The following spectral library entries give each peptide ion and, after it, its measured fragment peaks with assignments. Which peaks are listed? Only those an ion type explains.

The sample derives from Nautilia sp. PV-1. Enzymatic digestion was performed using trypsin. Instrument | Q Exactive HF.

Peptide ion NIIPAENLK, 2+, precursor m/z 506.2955
129.10 31 y1-H2O+
141.10 47 internal-PA-CO
147.11 12 y1+
169.10 39 internal-PA
200.14 999 a2+
228.13 501 b2+
282.18 16 internal-IPA
298.14 57 internal-PAE
315.13 15 internal-AEN
323.21 17 b3-H2O+
336.19 84 y6++
341.22 88 b3+
357.17 11 internal-ENL
357.21 11 y3-NH3+
374.24 55 y3+
412.18 120 internal-PAEN
485.27 17 y4-H2O+
503.28 45 y4+
525.27 136 internal-PAENL
574.32 39 y5+
610.35 15 a6+
638.35 38 b6+
653.36 28 y6-H2O+
654.35 34 y6-NH3+
671.37 725 y6+
766.44 19 y7-H2O+
767.43 10 y7-NH3+
784.45 256 y7+
Chance of being right: 99%

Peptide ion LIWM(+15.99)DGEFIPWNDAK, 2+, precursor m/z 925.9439
120.08 23 imm(F)
129.10 77 y1-H2O+
147.11 38 y1+
159.09 206 imm(W)
199.18 121 a2+
200.14 22 y2-H2O+
211.14 23 internal-IP
227.17 69 b2+
334.12 87 internal-WM(+15.99)
398.18 31 internal-PWN
413.25 36 b3+
447.22 89 y4+
449.15 37 internal-WM(+15.99)D
513.21 116 internal-PWND
560.29 28 b4+
584.24 24 internal-PWNDA
633.30 34 y5+
713.32 27 y6-NH3+
730.35 999 y6+
843.43 43 y7+
990.50 41 y8+
1176.56 42 y10+
1291.58 114 y11+
Chance of being right: 99%